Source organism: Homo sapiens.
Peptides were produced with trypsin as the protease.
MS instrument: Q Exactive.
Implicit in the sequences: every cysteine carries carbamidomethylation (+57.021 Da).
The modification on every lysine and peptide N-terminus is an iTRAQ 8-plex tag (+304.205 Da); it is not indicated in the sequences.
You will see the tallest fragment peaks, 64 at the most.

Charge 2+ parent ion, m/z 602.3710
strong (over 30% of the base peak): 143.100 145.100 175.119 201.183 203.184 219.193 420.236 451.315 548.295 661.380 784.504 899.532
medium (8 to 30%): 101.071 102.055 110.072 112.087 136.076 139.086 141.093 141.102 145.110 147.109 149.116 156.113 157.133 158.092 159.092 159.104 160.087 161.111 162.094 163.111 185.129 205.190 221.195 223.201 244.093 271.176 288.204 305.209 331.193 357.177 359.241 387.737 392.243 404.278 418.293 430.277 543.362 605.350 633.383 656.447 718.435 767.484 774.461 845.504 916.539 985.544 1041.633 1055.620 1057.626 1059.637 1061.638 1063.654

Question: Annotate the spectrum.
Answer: 175.119 y1 +R, 288.204 y2 +I, 359.241 y3 +A, 430.277 y4 +A, 543.362 y5 +L, 656.447 y6 +L, 784.504 y7 +Q, 420.236 b1 +D, 548.295 b2 +Q, 661.380 b3 +L, 774.461 b4 +L, 845.504 b5 +A, 916.539 b6 +A, 158.092 y1-NH3, 271.176 y2-NH3, 767.484 y7-NH3, 392.243 a1, 633.383 a3, 101.071 imm Q, 112.087 imm R-NH3

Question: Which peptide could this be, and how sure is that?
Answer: DQLLAAIR (prob. 99%)

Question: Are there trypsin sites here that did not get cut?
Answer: Missed sites: 0.

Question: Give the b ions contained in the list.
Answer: b1, b2, b3, b4, b5 and b6.

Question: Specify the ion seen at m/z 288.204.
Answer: The peak at m/z 288.204 is assigned to y2, which represents the last 2 residues (IR), charge 1+.